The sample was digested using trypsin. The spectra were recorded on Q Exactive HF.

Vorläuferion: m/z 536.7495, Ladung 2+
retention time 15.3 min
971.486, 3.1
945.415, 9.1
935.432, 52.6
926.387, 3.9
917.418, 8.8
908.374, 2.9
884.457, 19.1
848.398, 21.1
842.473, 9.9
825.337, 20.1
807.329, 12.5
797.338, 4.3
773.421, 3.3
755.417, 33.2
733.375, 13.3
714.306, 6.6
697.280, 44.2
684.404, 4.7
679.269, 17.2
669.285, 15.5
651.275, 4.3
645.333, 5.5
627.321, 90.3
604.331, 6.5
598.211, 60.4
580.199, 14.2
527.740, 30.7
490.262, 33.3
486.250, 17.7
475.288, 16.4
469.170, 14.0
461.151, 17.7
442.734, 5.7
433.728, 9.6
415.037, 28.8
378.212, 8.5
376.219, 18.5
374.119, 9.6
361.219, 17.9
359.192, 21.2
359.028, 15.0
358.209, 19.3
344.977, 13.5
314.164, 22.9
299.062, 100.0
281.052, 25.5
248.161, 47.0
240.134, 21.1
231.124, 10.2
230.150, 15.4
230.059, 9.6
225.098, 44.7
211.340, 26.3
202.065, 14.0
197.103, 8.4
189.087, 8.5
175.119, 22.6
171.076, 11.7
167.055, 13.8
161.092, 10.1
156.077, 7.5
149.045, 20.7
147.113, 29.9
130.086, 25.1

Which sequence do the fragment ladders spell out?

For the precursor at m/z 536.7495 in charge state 2+, the neutral mass is 1071.484 Da.

Stepping through the y ions from the C-terminus, beginning from water plus a proton (19.018):
y1 147.113: +128.095 = K
y2 248.161: +101.048 = T
y3 376.219: +128.058 = Q
y4 475.288: +99.069 = V
y5 604.331: +129.043 = E
y6 733.375: +129.044 = E
y7 848.398: +115.023 = D
y8 935.432: +87.034 = S
How far from the last y ion to MH+? 137.06 = H

b ladder as read from the N-terminus, with a proton (1.007) as the base:
b2 225.098: +224.091 = a gap that fits H + S (order open)
b4 469.170: +244.072 = a gap that fits D + E, or M(+15.99) + P (order open)
b5 598.211: +129.041 = E
b6 697.280: +99.069 = V
b7 825.337: +128.057 = Q
b8 926.387: +101.050 = T
From the last b ion to the whole peptide (MH+, less water): 128.09 = K

It matches HSDEEVQTK, which is 1071.483 Da by calculation.

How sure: 0.99
Fragment matches: y1-NH3 = 130.086; y1 = 147.113; a2 = 197.103; b2 = 225.098; y2-H2O = 230.150; y2 = 248.161; y3-H2O = 358.209; y3-NH3 = 359.192; internal DEE = 374.119; y3 = 376.219; internal SDEE = 461.151; b4 = 469.170; y4 = 475.288; prec-H2O(2+) = 527.740; b5-H2O = 580.199; b5 = 598.211; y5 = 604.331; a6 = 669.285; b6-H2O = 679.269; b6 = 697.280; y6 = 733.375; a7 = 797.338; b7-H2O = 807.329; b7 = 825.337; y7 = 848.398; b8-H2O = 908.374; y8-H2O = 917.418; b8 = 926.387; y8 = 935.432
Probably mixed in: TSEKHESVR, charge 2, m/z 536.77; its peaks: y1 = 175.119; b2 = 189.087; y3 = 361.219; y4 = 490.262; y5 = 627.321; y6 = 755.417; y7 = 884.457; y8 = 971.486